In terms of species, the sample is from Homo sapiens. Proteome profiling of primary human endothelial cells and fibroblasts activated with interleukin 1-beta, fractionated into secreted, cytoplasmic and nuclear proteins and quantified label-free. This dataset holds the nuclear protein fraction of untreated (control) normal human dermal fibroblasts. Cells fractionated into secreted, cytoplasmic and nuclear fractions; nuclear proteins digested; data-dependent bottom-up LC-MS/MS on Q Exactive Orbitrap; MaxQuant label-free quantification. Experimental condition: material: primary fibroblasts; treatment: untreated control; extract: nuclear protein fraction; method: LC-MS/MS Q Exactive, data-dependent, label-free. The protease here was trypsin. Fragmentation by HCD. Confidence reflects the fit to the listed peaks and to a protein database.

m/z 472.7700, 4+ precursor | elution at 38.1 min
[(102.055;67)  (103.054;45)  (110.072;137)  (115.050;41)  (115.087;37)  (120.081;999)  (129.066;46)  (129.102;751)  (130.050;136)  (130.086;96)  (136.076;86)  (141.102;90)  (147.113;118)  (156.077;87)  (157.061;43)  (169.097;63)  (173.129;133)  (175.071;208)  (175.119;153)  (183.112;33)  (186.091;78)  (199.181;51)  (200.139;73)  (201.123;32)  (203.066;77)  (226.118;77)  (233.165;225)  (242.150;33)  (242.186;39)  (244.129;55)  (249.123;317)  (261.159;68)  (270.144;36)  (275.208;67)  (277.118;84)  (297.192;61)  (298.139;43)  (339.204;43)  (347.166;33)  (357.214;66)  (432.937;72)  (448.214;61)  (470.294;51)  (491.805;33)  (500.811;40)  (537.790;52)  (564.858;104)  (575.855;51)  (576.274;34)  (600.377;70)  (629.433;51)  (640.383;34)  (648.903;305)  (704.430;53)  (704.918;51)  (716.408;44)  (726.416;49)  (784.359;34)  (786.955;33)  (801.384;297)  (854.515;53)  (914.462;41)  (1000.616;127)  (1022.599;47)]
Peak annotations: imm(E) = 102.055; imm(F) = 120.081; y1-H2O = 129.102; y1-NH3 = 130.086; y1 = 147.113; a2 = 175.071; b2 = 203.066; y2 = 275.208; internal-PAK = 297.192; b3-H2O = 298.139; y12 3+ = 432.937; y9-H2O 2+ = 491.805; y9 2+ = 500.811; y10 2+ = 564.858; y11 2+ = 600.377; y5 = 629.433; y12-NH3 2+ = 640.383; y12 2+ = 648.903; y14 2+ = 786.955; y9 = 1000.616
Match: DSIFEPAKGGEKLQIKK [0.99]
Elemental formula: C85H142N22O26
Calculated mass: 1887.0466 Da
Protein match: Double-stranded RNA-specific adenosine deaminase (ADAR, P55265)
Species: Homo sapiens
Precursor neutral mass: 1887.051 Da
Order taken from the database: D1-S2, F4-E5, G9-K12, L13-I15